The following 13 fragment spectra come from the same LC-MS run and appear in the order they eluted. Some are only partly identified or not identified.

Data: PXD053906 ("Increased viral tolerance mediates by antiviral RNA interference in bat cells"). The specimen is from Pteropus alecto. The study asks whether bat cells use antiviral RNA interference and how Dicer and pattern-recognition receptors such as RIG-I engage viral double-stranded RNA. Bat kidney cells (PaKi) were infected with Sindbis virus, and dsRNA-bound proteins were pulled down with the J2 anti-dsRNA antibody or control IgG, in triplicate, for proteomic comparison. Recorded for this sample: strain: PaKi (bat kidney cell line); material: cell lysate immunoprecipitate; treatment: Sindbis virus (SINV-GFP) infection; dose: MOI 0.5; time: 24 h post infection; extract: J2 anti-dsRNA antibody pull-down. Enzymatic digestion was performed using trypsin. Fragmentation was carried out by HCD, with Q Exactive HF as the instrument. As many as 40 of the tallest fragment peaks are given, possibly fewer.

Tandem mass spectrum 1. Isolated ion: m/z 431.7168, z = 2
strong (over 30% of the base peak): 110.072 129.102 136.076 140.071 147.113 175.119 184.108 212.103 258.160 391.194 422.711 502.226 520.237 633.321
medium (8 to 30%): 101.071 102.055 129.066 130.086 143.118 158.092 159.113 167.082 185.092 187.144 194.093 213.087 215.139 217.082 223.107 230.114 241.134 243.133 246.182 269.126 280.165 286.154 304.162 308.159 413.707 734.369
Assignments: 175.119 y1 +R; 304.162 y2 +E; 391.194 y3 +S; 520.237 y4 +E; 633.321 y5 +L; 734.369 y6 +T; 230.114 b2 +QT; 158.092 y1-NH3; 286.154 y2-H2O; 502.226 y4-H2O; 308.159 y5-H2O++; 212.103 b2-H2O; 213.087 b2-NH3; 101.071 a1; 422.711 parent-H2O++; 187.144 TL-CO internal; 215.139 TL internal; 217.082 ES internal; 243.133 LE internal; 102.055 imm(E)
ID: QTLESER (99%)
Elemental formula: C34H59N11O15; Calculated monoisotopic mass: 861.4192 Da; Source protein: Myosin-9 (PAL_GLEAN10015410, L5KG11); Position in protein: 1241-1247; Species: Pteropus alecto; Observed mass: 861.419 Da

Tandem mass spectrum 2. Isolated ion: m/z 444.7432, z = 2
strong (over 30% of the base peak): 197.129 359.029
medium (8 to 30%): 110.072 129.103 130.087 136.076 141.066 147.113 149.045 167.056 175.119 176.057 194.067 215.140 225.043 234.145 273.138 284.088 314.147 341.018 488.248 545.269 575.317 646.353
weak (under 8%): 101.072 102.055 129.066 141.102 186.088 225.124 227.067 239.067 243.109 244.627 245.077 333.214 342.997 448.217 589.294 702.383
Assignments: 147.113 y1 +K; 234.145 y2 +S; 333.214 y3 +V; 575.317 y5 +NQ; 646.353 y6 +A; 129.103 y1-H2O; 130.087 y1-NH3; 225.124 b2-H2O; 102.055 a1; 215.140 a2; 314.147 ANQ internal; 101.072 imm(Q)
ID: ELANQVSK (90%)
Elemental formula: C37H65N11O14; Calculated monoisotopic mass: 887.4712 Da; Source protein: Nucleolar RNA helicase 2 (PAL_GLEAN10020553, L5KDF5); Position in protein: 272-279; Species: Pteropus alecto; Observed mass: 887.472 Da

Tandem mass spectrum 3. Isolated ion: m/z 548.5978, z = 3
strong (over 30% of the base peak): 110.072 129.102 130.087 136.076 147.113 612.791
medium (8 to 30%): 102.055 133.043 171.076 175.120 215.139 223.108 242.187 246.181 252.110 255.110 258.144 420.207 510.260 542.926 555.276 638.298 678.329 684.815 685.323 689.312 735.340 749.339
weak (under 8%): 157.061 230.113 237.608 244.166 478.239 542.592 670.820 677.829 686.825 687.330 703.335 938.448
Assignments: 147.113 y1 +K; 420.207 y4 +SGE; 689.312 y7 +PGD; 686.825 y13++; 478.239 b8++; 555.276 b10++ +PG; 612.791 b11++ +D; 684.815 b13++ +SG; 749.339 b14++ +E; 129.102 y1-H2O; 130.087 y1-NH3; 258.144 y2-H2O; 677.829 y13-H2O++; 255.110 b2-NH3; 938.448 b8-NH3; 542.592 parent-H2O+++; 542.926 parent-NH3+++; 102.055 imm(E); 678.329 y13-H2O++ 13C; 685.323 b13++ 13C; 687.330 y13++ 13C
ID: DRGPFRPEPGDSGEK (90%)
Elemental formula: C69H106N22O25; Calculated monoisotopic mass: 1642.7699 Da; Source protein: YLP motif-containing protein 1 (PAL_GLEAN10020653, L5JQL6); Position in protein: 1068-1082; Species: Pteropus alecto; Observed mass: 1642.772 Da

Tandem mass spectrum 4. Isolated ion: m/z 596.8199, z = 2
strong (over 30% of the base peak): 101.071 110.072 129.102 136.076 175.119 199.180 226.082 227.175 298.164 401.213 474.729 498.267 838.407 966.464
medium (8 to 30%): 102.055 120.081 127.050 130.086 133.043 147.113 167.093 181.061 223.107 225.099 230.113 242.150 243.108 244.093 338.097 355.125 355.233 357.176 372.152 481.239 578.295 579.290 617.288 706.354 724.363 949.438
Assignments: 175.119 y1 +R; 401.213 y3 +PE; 498.267 y4 +P; 298.164 y5++ +P; 724.363 y6 +E; 838.407 y7 +N; 966.464 y8 +Q; 227.175 b2 +IL; 355.233 b3 +Q; 481.239 y4-NH3; 578.295 y5-NH3; 706.354 y6-H2O; 949.438 y8-NH3; 474.729 y8-H2O++; 199.180 a2; 226.082 NE-H2O internal; 242.150 LQ internal; 243.108 QN internal; 244.093 NE internal; 372.152 QNE internal; 101.071 imm(Q); 102.055 imm(E)
ID: ILQNEPPPER (99%)
Elemental formula: C52H85N15O17; Calculated monoisotopic mass: 1191.6248 Da; Source protein: Double-stranded RNA-binding protein Staufen homolog 1 (PAL_GLEAN10024452, L5K0J5); Position in protein: 253-262; Species: Pteropus alecto; Observed mass: 1191.625 Da

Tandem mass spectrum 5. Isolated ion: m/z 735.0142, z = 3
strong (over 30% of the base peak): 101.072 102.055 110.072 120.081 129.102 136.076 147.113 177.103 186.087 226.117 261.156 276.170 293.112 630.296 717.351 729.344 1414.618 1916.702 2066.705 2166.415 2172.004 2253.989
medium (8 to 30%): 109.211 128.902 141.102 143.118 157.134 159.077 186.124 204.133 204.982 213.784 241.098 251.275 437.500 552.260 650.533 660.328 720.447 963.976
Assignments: nothing assigned
ID: unassigned
Observed mass: 2202.021 Da

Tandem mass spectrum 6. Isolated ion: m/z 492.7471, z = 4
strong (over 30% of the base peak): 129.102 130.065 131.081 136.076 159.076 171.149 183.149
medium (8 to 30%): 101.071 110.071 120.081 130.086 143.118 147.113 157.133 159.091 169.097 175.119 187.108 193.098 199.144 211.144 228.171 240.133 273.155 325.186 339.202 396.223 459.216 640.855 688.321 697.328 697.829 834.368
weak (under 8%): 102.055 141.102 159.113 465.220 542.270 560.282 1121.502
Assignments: nothing assigned
ID: unknown
Observed mass: 1966.959 Da

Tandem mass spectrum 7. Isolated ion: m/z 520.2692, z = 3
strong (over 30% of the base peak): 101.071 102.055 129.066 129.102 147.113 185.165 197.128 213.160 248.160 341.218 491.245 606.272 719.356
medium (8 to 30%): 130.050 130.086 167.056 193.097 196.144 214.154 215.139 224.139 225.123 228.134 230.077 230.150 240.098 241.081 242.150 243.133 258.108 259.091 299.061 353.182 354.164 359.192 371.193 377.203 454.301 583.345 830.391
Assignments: 147.113 y1 +K; 248.160 y2 +T; 377.203 y3 +E; 491.245 y4 +N; 606.272 y5 +D; 719.356 y6 +L; 213.160 b2 +IV; 341.218 b3 +Q; 454.301 b4 +L; 583.345 b5 +E; 129.102 y1-H2O; 130.086 y1-NH3; 230.150 y2-H2O; 359.192 y3-H2O; 830.391 y7-NH3; 185.165 a2; 214.154 QL-CO internal; 215.139 LE-CO internal; 225.123 LE-H2O internal; 228.134 VQ internal; 230.077 DN internal; 240.098 EQ-H2O internal; 241.081 EE-H2O internal; 242.150 QL internal; 243.133 LE internal; 258.108 EQ internal; 259.091 EE internal; 353.182 QLE-H2O internal; 371.193 QLE internal; 101.071 imm(Q); 102.055 imm(E)
ID: IVQLEEQLDNETK (99%)
Elemental formula: C66H111N17O26; Calculated monoisotopic mass: 1557.7886 Da; Source protein: Myosin-9 (PAL_GLEAN10015410, L5KG11); Position in protein: 1837-1849; Species: Pteropus alecto; Observed mass: 1557.786 Da

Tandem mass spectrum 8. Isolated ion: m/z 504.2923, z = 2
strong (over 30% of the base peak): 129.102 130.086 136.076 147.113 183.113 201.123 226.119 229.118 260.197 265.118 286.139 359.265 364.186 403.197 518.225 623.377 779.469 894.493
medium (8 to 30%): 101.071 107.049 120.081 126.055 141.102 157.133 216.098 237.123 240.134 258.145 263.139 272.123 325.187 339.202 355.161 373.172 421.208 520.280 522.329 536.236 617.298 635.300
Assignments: 147.113 y1 +K; 260.197 y2 +I; 359.265 y3 +V; 522.329 y4 +Y; 623.377 y5 +T; 779.469 y7 +GV; 894.493 y8 +D; 229.118 b2 +ID; 286.139 b3 +G; 129.102 y1-H2O; 130.086 y1-NH3; 201.123 a2; 258.145 a3; 237.123 TY-CO internal; 263.139 YV internal; 265.118 TY internal; 272.123 DGV internal; 364.186 VTY internal; 373.172 DGVT internal; 421.208 GVTY internal; 136.076 imm(Y)
ID: IDGVTYVIK (99%)
Elemental formula: C47H78N10O14; Calculated monoisotopic mass: 1006.5699 Da; Observed mass: 1006.570 Da

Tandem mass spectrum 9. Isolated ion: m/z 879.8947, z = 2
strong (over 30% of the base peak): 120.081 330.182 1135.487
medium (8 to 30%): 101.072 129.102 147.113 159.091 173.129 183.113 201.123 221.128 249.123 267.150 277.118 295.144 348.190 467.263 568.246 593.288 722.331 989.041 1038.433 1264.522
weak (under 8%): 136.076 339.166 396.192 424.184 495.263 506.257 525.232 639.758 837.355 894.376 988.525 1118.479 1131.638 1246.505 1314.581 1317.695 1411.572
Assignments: 147.113 y1 +K; 506.257 y5; 593.288 y6 +S; 722.331 y7 +E; 837.355 y8 +D; 894.376 y9 +G; 1038.433 y11 +GS; 1135.487 y12 +P; 568.246 y12++; 1264.522 y13 +E; 201.123 b2 +VT; 348.190 b3 +F; 495.263 b4 +F; 129.102 y1-H2O; 1246.505 y13-H2O; 183.113 b2-H2O; 330.182 b3-H2O; 173.129 a2; 467.263 a4; 221.128 TF-CO internal; 249.123 TF internal; 267.150 FF-CO internal; 277.118 FE internal; 295.144 FF internal; 396.192 TFF internal; 424.184 FFE internal; 525.232 TFFE internal; 120.081 imm(F)
ID: VTFFEPGSGDESGTSNK (98%)
Elemental formula: C75H111N19O30; Calculated monoisotopic mass: 1757.7744 Da; Source protein: Double-stranded RNA-binding protein Staufen homolog 1 (PAL_GLEAN10024452, L5K0J5); Position in protein: 477-493; Species: Pteropus alecto; Observed mass: 1757.775 Da

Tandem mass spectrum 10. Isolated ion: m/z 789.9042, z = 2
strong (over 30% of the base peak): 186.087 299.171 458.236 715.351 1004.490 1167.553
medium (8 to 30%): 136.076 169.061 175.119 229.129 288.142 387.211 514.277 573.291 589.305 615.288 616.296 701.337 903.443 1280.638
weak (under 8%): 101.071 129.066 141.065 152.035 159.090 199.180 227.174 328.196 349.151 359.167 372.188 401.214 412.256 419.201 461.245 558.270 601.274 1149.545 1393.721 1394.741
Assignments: 175.119 y1 +R; 461.245 y4 +NAT; 589.305 y6 +GA; 903.443 y8 +WQ; 1004.490 y9 +T; 1167.553 y10 +Y; 1280.638 y11 +I; 1393.721 y12 +I; 186.087 b2 +GQ; 299.171 b3 +I; 412.256 b4 +I; 514.277 y5-H2O; 1149.545 y10-H2O; 169.061 b2-NH3; 129.066 GA internal; 199.180 II-CO internal; 227.174 II internal; 101.071 imm(Q); 136.076 imm(Y); 159.090 imm(W)
ID: GQIIYTWQGANATR (99%)
Elemental formula: C70H107N21O21; Calculated monoisotopic mass: 1577.7950 Da; Source protein: Scinderin (PAL_GLEAN10021783, L5KNQ4); Position in protein: 434-447; Species: Pteropus alecto; Observed mass: 1577.794 Da

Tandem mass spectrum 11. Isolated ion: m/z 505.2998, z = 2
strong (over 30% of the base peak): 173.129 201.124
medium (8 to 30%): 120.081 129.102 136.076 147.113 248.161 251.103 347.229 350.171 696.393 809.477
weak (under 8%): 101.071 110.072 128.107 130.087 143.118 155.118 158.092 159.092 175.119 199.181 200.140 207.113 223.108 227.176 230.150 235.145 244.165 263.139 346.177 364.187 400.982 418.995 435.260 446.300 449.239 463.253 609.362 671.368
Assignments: 147.113 y1 +K; 248.161 y2 +T; 347.229 y3 +V; 446.300 y4 +V; 609.362 y5 +Y; 696.393 y6 +S; 809.477 y7 +I; 201.124 b2 +SL; 129.102 y1-H2O; 130.087 y1-NH3; 230.150 y2-H2O; 173.129 a2; 199.181 LI-CO internal; 223.108 SY-CO internal; 227.176 LI internal; 235.145 YV-CO internal; 251.103 SY internal; 263.139 YV internal; 346.177 ISY-H2O internal; 350.171 SYV internal; 364.187 ISY internal; 449.239 SYVV internal; 463.253 ISYV internal; 136.076 imm(Y)
ID: SLISYVVTK (99%)
Elemental formula: C47H80N10O14; Calculated monoisotopic mass: 1008.5855 Da; Source protein: LETM1 domain-containing protein 1 (PAL_GLEAN10005130, L5L6Y7); Position in protein: 55-63; Species: Pteropus alecto; Observed mass: 1008.585 Da

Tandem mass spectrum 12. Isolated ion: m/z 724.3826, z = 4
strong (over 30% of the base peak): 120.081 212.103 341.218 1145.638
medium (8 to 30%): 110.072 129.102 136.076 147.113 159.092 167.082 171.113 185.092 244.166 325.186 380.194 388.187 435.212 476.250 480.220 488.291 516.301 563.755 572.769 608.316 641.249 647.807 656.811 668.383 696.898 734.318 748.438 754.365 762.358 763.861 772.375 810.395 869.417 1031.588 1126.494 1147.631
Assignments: nothing assigned
ID: unassigned
Observed mass: 2893.501 Da

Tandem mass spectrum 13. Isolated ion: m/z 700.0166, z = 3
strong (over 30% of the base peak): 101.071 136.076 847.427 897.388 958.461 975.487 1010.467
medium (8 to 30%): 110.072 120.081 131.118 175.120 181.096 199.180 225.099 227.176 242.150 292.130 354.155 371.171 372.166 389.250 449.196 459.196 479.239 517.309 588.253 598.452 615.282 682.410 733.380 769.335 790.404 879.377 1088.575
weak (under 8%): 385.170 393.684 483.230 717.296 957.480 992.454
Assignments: 175.120 y1 +R; 389.250 y3 +TL; 517.309 y4 +Q; 733.380 y6 +SE; 790.404 y7 +G; 847.427 y8 +G; 975.487 y9 +Q; 1088.575 y10 +L; 372.166 b3 +SFH; 459.196 b4 +S; 769.335 b6 +FY; 385.170 b6++; 897.388 b7 +Q; 449.196 b7++; 1010.467 b8 +L; 957.480 y9-H2O; 958.461 y9-NH3; 479.239 y9-H2O++; 354.155 b3-H2O; 588.253 b5-H2O; 879.377 b7-H2O; 992.454 b8-H2O; 199.180 LL-CO internal; 225.099 HS internal; 227.176 LL internal; 242.150 QL internal; 292.130 YQ internal; 101.071 imm(Q); 110.072 imm(H); 120.081 imm(F); 136.076 imm(Y)
ID: SFHSFYQLLQGGSEQTLR (99%)
Elemental formula: C94H140N26O29; Calculated monoisotopic mass: 2097.0280 Da; Source protein: Unconventional myosin-Id (PAL_GLEAN10019886, L5JR20); Position in protein: 193-210; Species: Pteropus alecto; Observed mass: 2097.028 Da